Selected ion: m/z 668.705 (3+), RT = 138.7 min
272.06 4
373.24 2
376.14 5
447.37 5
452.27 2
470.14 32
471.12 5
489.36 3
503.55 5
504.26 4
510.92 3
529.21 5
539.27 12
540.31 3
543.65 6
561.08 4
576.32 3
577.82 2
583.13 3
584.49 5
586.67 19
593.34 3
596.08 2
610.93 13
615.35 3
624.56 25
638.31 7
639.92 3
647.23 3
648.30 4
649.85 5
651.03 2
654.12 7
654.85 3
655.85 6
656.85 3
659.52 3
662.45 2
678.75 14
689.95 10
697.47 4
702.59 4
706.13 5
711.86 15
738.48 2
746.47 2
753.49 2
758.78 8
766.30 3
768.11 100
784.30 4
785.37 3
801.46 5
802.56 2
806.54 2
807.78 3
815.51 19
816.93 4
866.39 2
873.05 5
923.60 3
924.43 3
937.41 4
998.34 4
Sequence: (tmt)-DPSPGPLIDVSNIPTPR
Confidence: 0.90
Bonds covered: 8 of 16; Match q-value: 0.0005; Protein: Exocyst complex component 4 (Exoc4, O35382); Location: 224-240; Observed mass: 2003.093 Da
Marked peaks:
272.06 → y2
373.24 → y3
452.27 → y4-H2O
470.14 → y4
471.12 → y4 isotope
529.21 → b3
610.93 → b10++
689.95 → y13++
697.47 → y6
711.86 → b12++
768.11 → b13++
784.30 → y7

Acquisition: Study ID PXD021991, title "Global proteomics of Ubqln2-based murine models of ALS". The study's record names Homo sapiens and Mus musculus. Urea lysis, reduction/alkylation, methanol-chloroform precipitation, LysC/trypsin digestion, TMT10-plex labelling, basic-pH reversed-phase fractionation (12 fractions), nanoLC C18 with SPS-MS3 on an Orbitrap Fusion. The sample: material: hippocampus; tmt channels: Ubqln2 knockout and wild type littermates mixed; method: TMT10-plex SPS-MS3, Orbitrap Fusion; fraction: 4. The enzyme used for digestion was trypsin. Peptide fragmentation: CID. The fragment scans are low resolution (about ±0.5 m/z).